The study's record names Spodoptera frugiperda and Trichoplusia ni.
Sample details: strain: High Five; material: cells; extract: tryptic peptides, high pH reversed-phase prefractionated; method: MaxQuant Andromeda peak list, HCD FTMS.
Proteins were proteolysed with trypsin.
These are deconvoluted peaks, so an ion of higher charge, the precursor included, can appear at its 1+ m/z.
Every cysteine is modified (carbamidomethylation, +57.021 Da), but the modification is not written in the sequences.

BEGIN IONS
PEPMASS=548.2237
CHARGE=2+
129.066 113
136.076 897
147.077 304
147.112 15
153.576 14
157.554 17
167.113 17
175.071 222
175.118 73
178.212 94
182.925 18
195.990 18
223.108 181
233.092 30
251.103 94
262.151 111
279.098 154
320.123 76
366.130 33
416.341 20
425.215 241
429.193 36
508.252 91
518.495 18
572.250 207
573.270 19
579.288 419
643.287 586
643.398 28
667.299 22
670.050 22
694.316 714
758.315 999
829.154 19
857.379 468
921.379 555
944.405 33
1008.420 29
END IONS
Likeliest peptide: SSYDAM(ox)YSR (prob. 99%)
PTMs: oxidation on M6
Calculated mass: 1094.4339 Da
Precursor error: -0.9 ppm
Bond coverage: 7 of 8
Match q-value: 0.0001
Order not shown by the fragments: none
Ion assignments:
- 136.076: imm(Y)
- 147.077: a2
- 175.071: b2
- 175.118: y1
- 223.108: int(SY-28)
- 233.092: int(SY-18)
- 251.103: int(SY)
- 262.151: y2
- 279.098: int(YD)
- 320.123: b3-18
- 366.130: int(SYD)
- 425.215: y3
- 508.252: y4-64
- 572.250: y4
- 579.288: y5-64
- 643.287: y5
- 694.316: y6-64
- 758.315: y6
- 857.379: y7-64
- 921.379: y7
- 944.405: y8-64